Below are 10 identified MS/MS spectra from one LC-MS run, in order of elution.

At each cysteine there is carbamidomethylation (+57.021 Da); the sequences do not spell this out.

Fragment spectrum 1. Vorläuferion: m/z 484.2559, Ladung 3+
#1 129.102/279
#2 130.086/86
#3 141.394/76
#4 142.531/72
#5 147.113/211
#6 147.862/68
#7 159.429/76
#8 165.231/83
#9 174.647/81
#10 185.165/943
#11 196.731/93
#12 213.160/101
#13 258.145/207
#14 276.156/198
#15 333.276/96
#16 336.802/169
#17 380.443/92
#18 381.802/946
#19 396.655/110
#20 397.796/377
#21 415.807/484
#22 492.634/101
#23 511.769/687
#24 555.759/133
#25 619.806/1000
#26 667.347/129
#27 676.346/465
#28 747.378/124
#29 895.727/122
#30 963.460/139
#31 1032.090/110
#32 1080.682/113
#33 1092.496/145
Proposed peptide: VITDFRDKAEEK [0.90]
Modifications: none | Calculated monoisotopic mass: 1449.7464 Da | Explained intensity: 53% | Backbone bonds with an ion: 5 of 11 | Neutral mass: 1449.746 Da
Ion assignments:
| m/z | ion |
|---|---|
| 147.11 | y1 |
| 276.16 | y2 |
| 511.77 | y8(2+) |
| 619.81 | y10(2+) |
| 676.35 | y11(2+) |
| 213.16 | b2 |
| 129.10 | y1-18 |
| 130.09 | y1-17 |
| 258.15 | y2-18 |
| 667.35 | y11-18(2+) |
| 185.17 | a2 |

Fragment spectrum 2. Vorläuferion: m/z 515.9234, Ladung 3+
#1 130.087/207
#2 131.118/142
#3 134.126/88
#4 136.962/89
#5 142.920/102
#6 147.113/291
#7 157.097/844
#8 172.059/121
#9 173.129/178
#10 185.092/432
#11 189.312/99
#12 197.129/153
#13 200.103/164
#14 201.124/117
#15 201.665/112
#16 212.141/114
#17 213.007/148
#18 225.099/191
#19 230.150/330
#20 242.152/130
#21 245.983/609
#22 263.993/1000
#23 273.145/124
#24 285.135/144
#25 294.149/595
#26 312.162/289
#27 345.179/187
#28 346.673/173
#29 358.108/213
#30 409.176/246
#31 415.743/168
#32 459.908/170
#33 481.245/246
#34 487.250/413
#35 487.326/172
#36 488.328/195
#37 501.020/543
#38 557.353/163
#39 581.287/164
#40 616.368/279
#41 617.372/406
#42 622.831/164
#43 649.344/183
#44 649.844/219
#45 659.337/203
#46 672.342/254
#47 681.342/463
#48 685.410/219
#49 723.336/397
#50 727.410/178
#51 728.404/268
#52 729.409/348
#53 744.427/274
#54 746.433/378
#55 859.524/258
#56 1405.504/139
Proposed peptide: SPSLSHTINTVDM[+15.9949]K [0.90]
Modifications: oxidation on M13 | Calculated monoisotopic mass: 1544.7505 Da | Explained intensity: 36% | Backbone bonds with an ion: 6 of 13 | Neutral mass: 1544.748 Da
Ion assignments:
| m/z | ion |
|---|---|
| 147.11 | y1 |
| 294.15 | y2 |
| 409.18 | y3 |
| 723.34 | y6 |
| 581.29 | y10(2+) |
| 681.34 | y12(2+) |
| 185.09 | b2 |
| 130.09 | y1-17 |
| 230.15 | y2-64 |
| 345.18 | y3-64 |
| 659.34 | y6-64 |
| 649.34 | y12-64(2+) |
| 672.34 | y12-18(2+) |
| 346.67 | b7-18(2+) |
| 157.10 | a2 |
| 649.84 | y12-64(2+) iso1 |

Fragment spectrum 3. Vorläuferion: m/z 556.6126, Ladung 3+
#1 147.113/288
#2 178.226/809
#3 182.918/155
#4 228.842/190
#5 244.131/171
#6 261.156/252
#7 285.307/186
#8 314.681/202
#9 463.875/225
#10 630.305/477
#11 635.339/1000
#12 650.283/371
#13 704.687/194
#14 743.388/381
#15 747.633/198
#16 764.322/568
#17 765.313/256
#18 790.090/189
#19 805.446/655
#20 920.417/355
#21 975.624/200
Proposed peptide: KDQYDNVGISTSVNK [0.99]
Modifications: none | Calculated monoisotopic mass: 1666.8162 Da | Explained intensity: 50% | Backbone bonds with an ion: 8 of 14 | Neutral mass: 1666.816 Da
Ion assignments:
| m/z | ion |
|---|---|
| 147.11 | y1 |
| 261.16 | y2 |
| 635.34 | y6 |
| 805.45 | y8 |
| 244.13 | b2 |
| 650.28 | b5 |
| 764.32 | b6 |
| 920.42 | b8 |

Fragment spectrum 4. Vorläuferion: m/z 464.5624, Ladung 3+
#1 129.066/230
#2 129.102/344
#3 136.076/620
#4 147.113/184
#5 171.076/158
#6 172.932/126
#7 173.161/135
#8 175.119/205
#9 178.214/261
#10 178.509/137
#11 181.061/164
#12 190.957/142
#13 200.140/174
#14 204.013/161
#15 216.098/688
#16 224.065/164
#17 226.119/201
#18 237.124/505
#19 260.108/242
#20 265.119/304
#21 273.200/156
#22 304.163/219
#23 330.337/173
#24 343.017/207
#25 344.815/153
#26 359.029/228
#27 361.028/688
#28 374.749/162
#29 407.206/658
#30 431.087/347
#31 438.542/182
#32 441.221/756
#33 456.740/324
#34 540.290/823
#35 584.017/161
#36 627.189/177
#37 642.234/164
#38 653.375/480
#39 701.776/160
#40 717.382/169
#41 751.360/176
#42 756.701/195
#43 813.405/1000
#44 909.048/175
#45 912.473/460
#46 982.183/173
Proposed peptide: TNTYVCIVHER [0.99]
Modifications: only the fixed ones | Calculated monoisotopic mass: 1390.6663 Da | Explained intensity: 53% | Backbone bonds with an ion: 8 of 10 | Neutral mass: 1390.665 Da
Ion assignments:
| m/z | ion |
|---|---|
| 175.12 | y1 |
| 304.16 | y2 |
| 441.22 | y3 |
| 540.29 | y4 |
| 653.38 | y5 |
| 813.41 | y6 |
| 407.21 | y6(2+) |
| 912.47 | y7 |
| 456.74 | y7(2+) |
| 216.10 | b2 |
| 237.12 | int TY-28 |
| 260.11 | int VC |
| 265.12 | int TY |
| 136.08 | Y immonium |

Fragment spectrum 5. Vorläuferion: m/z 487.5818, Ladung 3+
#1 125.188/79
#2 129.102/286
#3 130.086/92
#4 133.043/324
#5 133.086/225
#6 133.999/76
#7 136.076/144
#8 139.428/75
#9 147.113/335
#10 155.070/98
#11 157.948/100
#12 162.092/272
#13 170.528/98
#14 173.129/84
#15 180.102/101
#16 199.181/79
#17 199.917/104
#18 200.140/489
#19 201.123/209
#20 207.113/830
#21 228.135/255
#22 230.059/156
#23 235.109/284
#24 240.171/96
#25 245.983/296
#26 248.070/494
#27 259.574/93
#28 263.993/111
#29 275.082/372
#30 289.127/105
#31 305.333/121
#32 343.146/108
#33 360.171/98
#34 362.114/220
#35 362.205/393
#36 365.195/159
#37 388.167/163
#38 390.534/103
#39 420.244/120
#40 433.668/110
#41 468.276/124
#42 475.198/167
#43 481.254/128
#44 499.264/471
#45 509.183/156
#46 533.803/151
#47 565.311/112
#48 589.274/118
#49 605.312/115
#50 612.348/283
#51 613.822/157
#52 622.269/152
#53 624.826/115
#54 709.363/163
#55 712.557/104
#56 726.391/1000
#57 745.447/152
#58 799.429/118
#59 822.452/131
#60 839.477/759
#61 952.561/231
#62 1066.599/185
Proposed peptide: FSCNIINIHSQK [0.99]
Modifications: only the fixed ones | Calculated monoisotopic mass: 1459.7242 Da | Explained intensity: 72% | Backbone bonds with an ion: 9 of 11 | Neutral mass: 1459.724 Da
Ion assignments:
| m/z | ion |
|---|---|
| 147.11 | y1 |
| 362.21 | y3 |
| 499.26 | y4 |
| 612.35 | y5 |
| 726.39 | y6 |
| 839.48 | y7 |
| 420.24 | y7(2+) |
| 952.56 | y8 |
| 1066.60 | y9 |
| 533.80 | y9(2+) |
| 613.82 | y10(2+) |
| 235.11 | b2 |
| 509.18 | b4 |
| 622.27 | b5 |
| 129.10 | y1-18 |
| 130.09 | y1-17 |
| 481.25 | y4-18 |
| 709.36 | y6-17 |
| 822.45 | y7-17 |
| 468.28 | y8-17(2+) |
| 605.31 | y10-17(2+) |
| 207.11 | a2 |
| 200.14 | int NI-28 |
| 228.14 | int NI |
| 230.06 | int SC-18 |
| 248.07 | int SC |
| 275.08 | int CN |
| 362.11 | int SCN |
| 365.20 | int NIH |
| 388.17 | int CNI |
| 475.20 | int SCNI |
| 133.04 | C(cam) immonium |

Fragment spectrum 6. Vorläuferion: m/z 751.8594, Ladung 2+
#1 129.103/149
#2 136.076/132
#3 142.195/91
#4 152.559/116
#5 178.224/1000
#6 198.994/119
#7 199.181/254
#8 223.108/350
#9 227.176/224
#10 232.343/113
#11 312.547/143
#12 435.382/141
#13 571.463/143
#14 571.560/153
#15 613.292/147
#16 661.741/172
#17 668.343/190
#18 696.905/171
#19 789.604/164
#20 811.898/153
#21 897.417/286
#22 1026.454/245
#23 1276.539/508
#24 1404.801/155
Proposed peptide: LLSYENDYTASAR [0.90]
Modifications: none | Calculated monoisotopic mass: 1501.7049 Da | Explained intensity: 35% | Backbone bonds with an ion: 4 of 12 | Neutral mass: 1501.704 Da
Ion assignments:
| m/z | ion |
|---|---|
| 668.34 | y6 |
| 897.42 | y8 |
| 1026.45 | y9 |
| 1276.54 | y11 |
| 227.18 | b2 |
| 199.18 | a2 |
| 136.08 | Y immonium |

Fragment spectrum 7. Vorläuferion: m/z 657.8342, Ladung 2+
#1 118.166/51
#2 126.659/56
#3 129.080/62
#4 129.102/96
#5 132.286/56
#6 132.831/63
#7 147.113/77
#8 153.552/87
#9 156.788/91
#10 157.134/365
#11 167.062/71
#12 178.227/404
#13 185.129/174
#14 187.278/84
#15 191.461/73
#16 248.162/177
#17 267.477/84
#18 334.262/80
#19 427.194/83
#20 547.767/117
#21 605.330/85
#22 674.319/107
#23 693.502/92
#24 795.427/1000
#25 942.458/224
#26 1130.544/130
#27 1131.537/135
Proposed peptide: ALSTM[+15.9949]PSSYLTK [0.90]
Modifications: oxidation on M5 | Calculated monoisotopic mass: 1313.6537 Da | Explained intensity: 54% | Backbone bonds with an ion: 5 of 11 | Neutral mass: 1313.654 Da
Ion assignments:
| m/z | ion |
|---|---|
| 147.11 | y1 |
| 248.16 | y2 |
| 795.43 | y7 |
| 942.46 | y8 |
| 1130.54 | y10 |
| 185.13 | b2 |
| 129.10 | y1-18 |
| 157.13 | a2 |

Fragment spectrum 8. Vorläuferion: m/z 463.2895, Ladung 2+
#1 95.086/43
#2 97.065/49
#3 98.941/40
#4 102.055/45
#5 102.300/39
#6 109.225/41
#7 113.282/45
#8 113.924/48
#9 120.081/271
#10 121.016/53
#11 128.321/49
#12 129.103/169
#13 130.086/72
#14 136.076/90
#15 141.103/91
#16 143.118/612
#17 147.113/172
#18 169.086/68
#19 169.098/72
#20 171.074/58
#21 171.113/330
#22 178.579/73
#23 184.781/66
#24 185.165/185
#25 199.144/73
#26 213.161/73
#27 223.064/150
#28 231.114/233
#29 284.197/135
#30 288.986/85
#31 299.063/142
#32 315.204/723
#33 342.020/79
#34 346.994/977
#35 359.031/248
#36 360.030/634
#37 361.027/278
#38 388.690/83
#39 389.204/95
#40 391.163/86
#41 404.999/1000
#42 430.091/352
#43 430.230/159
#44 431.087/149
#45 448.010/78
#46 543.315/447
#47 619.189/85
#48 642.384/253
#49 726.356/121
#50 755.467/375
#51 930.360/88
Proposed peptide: AVLVIDPAK [0.99]
Modifications: none | Calculated monoisotopic mass: 924.5644 Da | Explained intensity: 35% | Backbone bonds with an ion: 6 of 8 | Neutral mass: 924.564 Da
Ion assignments:
| m/z | ion |
|---|---|
| 147.11 | y1 |
| 315.20 | y3 |
| 430.23 | y4 |
| 543.32 | y5 |
| 642.38 | y6 |
| 755.47 | y7 |
| 171.11 | b2 |
| 284.20 | b3 |
| 129.10 | y1-18 |
| 130.09 | y1-17 |
| 143.12 | a2 |

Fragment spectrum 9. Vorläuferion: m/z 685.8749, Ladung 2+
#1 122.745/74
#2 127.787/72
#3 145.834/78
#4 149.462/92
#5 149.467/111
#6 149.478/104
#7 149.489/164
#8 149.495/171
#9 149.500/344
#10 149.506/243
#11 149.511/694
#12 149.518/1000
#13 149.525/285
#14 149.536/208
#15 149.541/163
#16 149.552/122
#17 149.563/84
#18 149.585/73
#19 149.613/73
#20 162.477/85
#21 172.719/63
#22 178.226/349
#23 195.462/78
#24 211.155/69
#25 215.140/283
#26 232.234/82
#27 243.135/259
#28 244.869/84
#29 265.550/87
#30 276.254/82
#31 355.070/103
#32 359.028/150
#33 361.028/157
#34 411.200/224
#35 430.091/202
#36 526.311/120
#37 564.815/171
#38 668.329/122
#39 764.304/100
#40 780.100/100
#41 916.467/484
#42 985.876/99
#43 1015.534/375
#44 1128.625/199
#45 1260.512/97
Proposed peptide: EIIVDQFTHLR [0.90]
Modifications: none | Calculated monoisotopic mass: 1369.7354 Da | Explained intensity: 23% | Backbone bonds with an ion: 4 of 10 | Neutral mass: 1369.735 Da
Ion assignments:
| m/z | ion |
|---|---|
| 526.31 | y4 |
| 916.47 | y7 |
| 1015.53 | y8 |
| 1128.63 | y9 |
| 564.82 | y9(2+) |
| 243.14 | b2 |
| 215.14 | a2 |

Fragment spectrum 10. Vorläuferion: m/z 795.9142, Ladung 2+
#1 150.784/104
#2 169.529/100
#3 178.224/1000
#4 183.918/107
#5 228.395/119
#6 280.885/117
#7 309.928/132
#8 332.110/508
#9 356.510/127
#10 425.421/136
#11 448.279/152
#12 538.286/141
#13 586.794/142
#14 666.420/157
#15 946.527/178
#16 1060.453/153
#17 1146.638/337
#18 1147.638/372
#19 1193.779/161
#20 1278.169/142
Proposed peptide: TDDISLEQIQISTK [0.90]
Modifications: none | Calculated monoisotopic mass: 1589.8148 Da | Explained intensity: 35% | Backbone bonds with an ion: 4 of 13 | Neutral mass: 1589.814 Da
Ion assignments:
| m/z | ion |
|---|---|
| 448.28 | y4 |
| 946.53 | y8 |
| 1146.64 | y10 |
| 332.11 | b3 |
| 1147.64 | y10 iso1 |

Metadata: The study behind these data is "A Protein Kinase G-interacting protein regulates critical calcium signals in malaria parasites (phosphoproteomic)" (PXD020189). The sample is from Plasmodium berghei ANKA. The study examines how the cGMP-dependent protein kinase PKG controls calcium signals in malaria parasites through its partner protein ICM1. Phosphoproteomic analysis in Plasmodium berghei gametocytes maps a densely phosphorylated ICM1 region whose phosphorylation depends on PKG activity. Proteins separated by SDS-PAGE, 180-220 kDa band excised, in-gel trypsin digestion, TiO2 then Fe-NTA phosphopeptide enrichment; nanoLC C18 90 min gradient, Orbitrap Fusion Lumos DDA with HCD. Cleavage enzyme: trypsin. The mass spectrometer was Orbitrap Fusion Lumos.